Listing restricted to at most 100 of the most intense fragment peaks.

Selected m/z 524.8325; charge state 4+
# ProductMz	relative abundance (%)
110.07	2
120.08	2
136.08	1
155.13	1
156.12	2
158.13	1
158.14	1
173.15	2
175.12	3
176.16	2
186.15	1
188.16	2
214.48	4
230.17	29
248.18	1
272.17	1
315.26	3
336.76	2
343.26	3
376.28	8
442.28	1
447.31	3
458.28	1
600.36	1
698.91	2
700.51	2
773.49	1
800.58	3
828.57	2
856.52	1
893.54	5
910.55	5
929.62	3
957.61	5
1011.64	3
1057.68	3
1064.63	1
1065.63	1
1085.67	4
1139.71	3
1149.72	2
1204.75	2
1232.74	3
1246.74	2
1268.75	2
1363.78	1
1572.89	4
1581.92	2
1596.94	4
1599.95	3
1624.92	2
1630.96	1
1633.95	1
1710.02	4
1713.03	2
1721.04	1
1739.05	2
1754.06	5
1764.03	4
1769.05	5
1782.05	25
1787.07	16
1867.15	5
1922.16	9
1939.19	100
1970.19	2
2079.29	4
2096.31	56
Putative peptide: [TMT6plex]-IK[TMT6plex]QEQFMK[TMT6plex]K[TMT6plex]
Reliability: high
Monoisotopic mass: 2095.2999 Da
Precursor mass error: +0.5 ppm
Matched intensity: 37%
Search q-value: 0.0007
Taxon: Homo sapiens
Measured neutral mass: 2095.301 Da
Order not fixed by the main ion series: none
Annotation:
p	2096.31
intact tag	230.17
y1	376.28
b4	957.61
y8	1754.06
b5	1085.67
b6	1232.74
y5	1139.71
a4	929.62
a1	315.26
y4	1011.64
b1	343.26
a3	800.58
a5	1057.68
y6	1268.75
b2	700.51
immonium F	120.08
b3	828.57
a6	1204.75
y7++	698.91
b8	1721.04
b7	1363.78

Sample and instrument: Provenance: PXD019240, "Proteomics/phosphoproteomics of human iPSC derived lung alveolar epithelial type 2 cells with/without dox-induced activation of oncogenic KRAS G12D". Species sampled: Homo sapiens. Protease for the digest: trypsin. Measured on Q Exactive HF-X. Where isotope peaks gave a fragment's charge, it was converted to its singly charged m/z.